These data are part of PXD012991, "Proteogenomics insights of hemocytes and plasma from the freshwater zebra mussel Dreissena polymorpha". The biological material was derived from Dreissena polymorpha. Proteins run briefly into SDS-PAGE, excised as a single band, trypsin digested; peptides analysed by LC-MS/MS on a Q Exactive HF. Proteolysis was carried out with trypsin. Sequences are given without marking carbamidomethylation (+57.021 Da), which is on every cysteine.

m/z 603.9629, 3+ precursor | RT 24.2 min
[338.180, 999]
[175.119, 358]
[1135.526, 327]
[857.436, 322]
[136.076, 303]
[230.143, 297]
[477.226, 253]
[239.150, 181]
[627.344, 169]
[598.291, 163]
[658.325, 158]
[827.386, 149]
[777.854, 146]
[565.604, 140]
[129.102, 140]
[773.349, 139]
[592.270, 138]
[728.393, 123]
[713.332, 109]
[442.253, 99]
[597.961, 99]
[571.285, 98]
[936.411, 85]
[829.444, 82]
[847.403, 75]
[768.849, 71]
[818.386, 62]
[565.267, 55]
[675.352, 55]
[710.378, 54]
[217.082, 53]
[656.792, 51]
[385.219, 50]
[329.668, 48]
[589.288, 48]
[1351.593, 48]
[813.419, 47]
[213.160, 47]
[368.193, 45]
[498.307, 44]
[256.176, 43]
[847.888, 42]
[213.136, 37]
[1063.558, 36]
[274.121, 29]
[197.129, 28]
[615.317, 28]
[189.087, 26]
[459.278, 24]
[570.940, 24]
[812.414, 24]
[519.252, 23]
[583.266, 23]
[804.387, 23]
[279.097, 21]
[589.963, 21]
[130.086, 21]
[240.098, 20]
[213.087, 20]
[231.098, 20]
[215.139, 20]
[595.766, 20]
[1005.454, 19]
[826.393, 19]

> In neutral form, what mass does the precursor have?
1808.867 Da, i.e. (m/z − 1.00728) × 3.

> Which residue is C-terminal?
Residue: arginine (R).

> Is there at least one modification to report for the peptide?
No, nothing to report.

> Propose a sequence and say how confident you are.
  VRELETEYDSEQRR (prob. 99%)

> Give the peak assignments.
imm Y 136.076, y1 175.119, int. SE-CO 189.087, int. ET-H2O 213.087, int. SE 217.082, y3^2+ 230.143, int. ET 231.098, b2-NH3 239.150, b2 256.176, int. YD 279.097, y5-NH3^2+ 329.668, y5^2+ 338.180, b3-NH3 368.193, b3 385.219, y3-NH3 442.253, y3 459.278, y7^2+ 477.226, b4 498.307, y13^3+ 570.940, y9-H2O^2+ 583.266, y9^2+ 592.270, p-H2O^3+ 597.961, p-NH3^3+ 598.291, b5 627.344, y10^2+ 656.792, y5-NH3 658.325, y5 675.352, b6-H2O 710.378, y11^2+ 713.332, b6 728.393, y12-H2O^2+ 768.849, y6-NH3 773.349, y12^2+ 777.854, b13^2+ 818.386, a7 829.444, b7 857.436, y7-NH3 936.411, b9 1135.526, b11 1351.593